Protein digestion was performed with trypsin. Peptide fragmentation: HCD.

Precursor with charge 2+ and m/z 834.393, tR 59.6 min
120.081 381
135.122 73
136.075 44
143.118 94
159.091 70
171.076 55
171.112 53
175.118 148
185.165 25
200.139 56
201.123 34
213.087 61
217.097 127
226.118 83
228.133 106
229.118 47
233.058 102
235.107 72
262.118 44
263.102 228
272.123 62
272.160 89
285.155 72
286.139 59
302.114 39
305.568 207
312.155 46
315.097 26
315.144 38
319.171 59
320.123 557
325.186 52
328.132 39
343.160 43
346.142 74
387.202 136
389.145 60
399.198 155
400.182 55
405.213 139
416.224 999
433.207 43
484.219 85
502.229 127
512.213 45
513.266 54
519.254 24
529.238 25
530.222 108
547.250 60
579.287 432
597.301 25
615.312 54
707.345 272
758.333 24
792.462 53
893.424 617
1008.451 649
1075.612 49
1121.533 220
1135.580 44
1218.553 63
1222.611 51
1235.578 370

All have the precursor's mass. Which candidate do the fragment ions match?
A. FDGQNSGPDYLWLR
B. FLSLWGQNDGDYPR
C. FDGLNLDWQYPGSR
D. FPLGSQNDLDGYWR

Answer: C

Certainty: firm
Peak identities: 120.081 (Imm-F), 136.075 (Imm-Y), 143.118 (internal GL-CO), 159.091 (Imm-W), 171.112 (internal GL), 175.118 (y1), 200.139 (internal LN-CO), 201.123 (internal LD-CO), 228.133 (internal LN), 229.118 (internal LD), 235.107 (a2), 263.102 (b2), 285.155 (internal GLN), 286.139 (internal DGL), 302.114 (b3-H2O), 315.144 (internal WQ), 319.171 (y3), 320.123 (b3), 343.160 (internal NLD), 399.198 (y4-NH3), 400.182 (internal DGLN), 405.213 (a4), 416.224 (y4), 433.207 (b4), 519.254 (a5), 529.238 (b5-H2O), 530.222 (b5-NH3), 547.250 (b5), 579.287 (y5), 707.345 (y6), 758.333 (b7-NH3), 893.424 (y7), 1008.451 (y8), 1121.533 (y9), 1218.553 (y10-NH3), 1235.578 (y10)